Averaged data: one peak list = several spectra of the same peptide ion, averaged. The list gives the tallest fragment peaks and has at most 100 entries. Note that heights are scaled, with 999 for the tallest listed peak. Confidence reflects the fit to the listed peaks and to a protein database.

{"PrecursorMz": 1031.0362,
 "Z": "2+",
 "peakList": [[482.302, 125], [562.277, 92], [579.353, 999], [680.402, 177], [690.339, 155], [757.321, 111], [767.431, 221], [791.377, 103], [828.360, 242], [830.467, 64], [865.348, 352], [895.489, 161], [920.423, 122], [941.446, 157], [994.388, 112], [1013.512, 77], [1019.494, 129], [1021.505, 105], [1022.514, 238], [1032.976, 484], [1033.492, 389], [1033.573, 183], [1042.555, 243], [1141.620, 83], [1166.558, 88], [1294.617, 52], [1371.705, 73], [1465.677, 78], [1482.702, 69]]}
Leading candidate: VGYLEQTEVFQSTPPPLR, very strong
Modified residues: none
Matched intensity: 59%
Order not fixed by the main ion series: V1-E5, P15-R18
Identified fragments: y4 at 482.302; b5 at 562.277; y5 at 579.353; y6 at 680.402; b6 at 690.339; y7 at 767.431; b7 at 791.377; y8 at 895.489; b8 at 920.423; b9 at 1019.494; precursor-NH3++ at 1022.514; y9 at 1042.555; y10 at 1141.620; b10 at 1166.558; b11 at 1294.617; y12 at 1371.705; b13-NH3 at 1465.677; b13 at 1482.702

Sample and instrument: Sample: Zea mays. Precursor fragmentation: CID.